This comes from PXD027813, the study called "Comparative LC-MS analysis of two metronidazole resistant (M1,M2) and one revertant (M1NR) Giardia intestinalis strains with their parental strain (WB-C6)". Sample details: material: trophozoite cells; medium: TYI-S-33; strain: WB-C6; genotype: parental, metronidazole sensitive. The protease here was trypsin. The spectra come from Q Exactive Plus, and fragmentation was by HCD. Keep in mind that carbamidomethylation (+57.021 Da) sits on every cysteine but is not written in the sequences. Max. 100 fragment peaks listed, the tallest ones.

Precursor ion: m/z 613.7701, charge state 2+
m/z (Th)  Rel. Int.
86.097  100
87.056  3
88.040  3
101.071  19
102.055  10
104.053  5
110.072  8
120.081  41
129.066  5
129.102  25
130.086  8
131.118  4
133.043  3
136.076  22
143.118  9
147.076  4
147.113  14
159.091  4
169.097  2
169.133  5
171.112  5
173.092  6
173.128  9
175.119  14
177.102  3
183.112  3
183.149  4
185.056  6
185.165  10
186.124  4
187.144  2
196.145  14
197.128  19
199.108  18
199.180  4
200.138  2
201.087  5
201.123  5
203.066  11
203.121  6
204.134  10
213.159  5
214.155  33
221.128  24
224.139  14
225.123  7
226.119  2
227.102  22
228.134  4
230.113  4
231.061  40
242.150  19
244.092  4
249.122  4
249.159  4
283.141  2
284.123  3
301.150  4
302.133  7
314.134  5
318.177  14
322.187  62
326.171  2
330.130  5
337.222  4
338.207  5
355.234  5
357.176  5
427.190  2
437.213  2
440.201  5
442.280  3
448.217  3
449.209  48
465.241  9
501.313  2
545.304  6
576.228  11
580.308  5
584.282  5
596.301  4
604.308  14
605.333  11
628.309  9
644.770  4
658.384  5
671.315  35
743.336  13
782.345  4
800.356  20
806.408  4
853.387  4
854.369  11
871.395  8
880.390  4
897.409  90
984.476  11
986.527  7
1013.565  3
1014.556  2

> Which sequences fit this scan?
DDVPESFDFR [0.99]

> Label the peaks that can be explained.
{"88.040": "a1", "102.055": "imm. E", "120.081": "imm. F", "175.119": "y1", "203.066": "a2", "231.061": "b2", "302.133": "a3", "314.134": "int(PES)", "322.187": "y2", "326.171": "int(VPE)", "330.130": "b3", "437.213": "y3", "440.201": "y7-H2O++", "449.209": "y7++", "576.228": "int(PESFD)", "584.282": "y4", "671.315": "y5", "782.345": "y6-H2O", "800.356": "y6", "880.390": "y7-NH3", "897.409": "y7"}

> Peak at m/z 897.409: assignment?
At m/z 897.409 the ion is y7, which denotes the last 7 residues (PESFDFR), charge 1+.

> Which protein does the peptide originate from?
Cathepsin B-like CP2 (CP2, P92132, Giardia intestinalis), residues 73 to 82 (shared; other genes: 1).

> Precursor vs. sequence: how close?
Compared with the calculated m/z (613.7698), the error amounts to +0.4 ppm.